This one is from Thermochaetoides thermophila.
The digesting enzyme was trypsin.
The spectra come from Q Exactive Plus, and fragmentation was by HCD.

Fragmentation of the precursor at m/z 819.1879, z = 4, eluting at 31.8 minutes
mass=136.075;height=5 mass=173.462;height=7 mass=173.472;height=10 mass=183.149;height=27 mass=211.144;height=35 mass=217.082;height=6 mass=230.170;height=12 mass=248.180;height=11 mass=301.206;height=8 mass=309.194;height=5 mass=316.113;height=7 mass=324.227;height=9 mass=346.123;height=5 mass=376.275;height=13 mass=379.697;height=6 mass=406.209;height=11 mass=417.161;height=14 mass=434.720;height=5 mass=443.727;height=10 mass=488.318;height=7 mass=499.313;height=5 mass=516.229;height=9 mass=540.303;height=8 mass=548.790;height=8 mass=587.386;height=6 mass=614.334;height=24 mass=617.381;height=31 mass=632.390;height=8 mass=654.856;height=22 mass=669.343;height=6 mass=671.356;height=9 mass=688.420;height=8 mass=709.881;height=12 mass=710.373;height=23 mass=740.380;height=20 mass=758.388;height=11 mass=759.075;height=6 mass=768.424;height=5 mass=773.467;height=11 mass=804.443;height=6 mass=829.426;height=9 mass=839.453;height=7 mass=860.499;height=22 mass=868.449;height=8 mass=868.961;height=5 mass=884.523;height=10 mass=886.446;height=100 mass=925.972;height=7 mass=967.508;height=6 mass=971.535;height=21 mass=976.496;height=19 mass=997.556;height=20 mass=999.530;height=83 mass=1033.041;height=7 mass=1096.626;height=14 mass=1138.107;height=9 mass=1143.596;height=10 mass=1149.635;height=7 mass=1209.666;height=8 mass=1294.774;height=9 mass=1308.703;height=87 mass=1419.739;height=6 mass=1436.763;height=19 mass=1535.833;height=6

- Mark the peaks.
  488.318 (y4), 587.386 (y5 +V), 773.467 (y6 +W), 860.499 (y7 +S), 997.556 (y8 +H), 1096.626 (y9 +V), 1308.703 (y11 +PD), 654.856 (y11++), 1436.763 (y12 +Q), 1535.833 (y13 +V), 768.424 (y13++), 925.972 (y16++ +DEA), 976.496 (y17++ +T), 1033.041 (y18++ +I), 1138.107 (y20++ +PL), 759.075 (y20+++), 839.453 (y23+++ +AGL), 301.206 (b1 +[TMT6plex]-A), 614.334 (b4 +PTN[Deamidated]), 671.356 (b5 +G), 758.388 (b6 +S), 829.426 (b7 +A), 886.446 (b8 +G), 999.530 (b9 +L), 1209.666 (b11 +PL), 540.303 (y9-NH3++), 1419.739 (y12-NH3), 709.881 (y12-H2O++), 710.373 (y12-NH3++), 740.380 (b6-H2O), 971.535 (a9), 183.149 (internal LP-CO), 211.144 (internal LP), 217.082 (internal TN[Deamidated]), 316.113 (internal DEA), 324.227 (internal LPL), 346.123 (internal TDE), 417.161 (internal TDEA), 669.343 (internal PLITDE), 230.170 (intact tag)

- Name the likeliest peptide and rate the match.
  [TMT6plex]-APTN[Deamidated]GSAGLPLITDEAVQPDVHSWVVITR (firm)

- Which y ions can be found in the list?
  y4, y5, y6, y7, y8, y9, y11, y12, y13, y16, y17, y18, y20 and y23.

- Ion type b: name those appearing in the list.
  b1, b4, b5, b6, b7, b8, b9 and b11.

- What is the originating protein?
  Putative SCP160 protein (CTHT_0044100, G0S906, Chaetomium thermophilum), residues 1135 to 1163.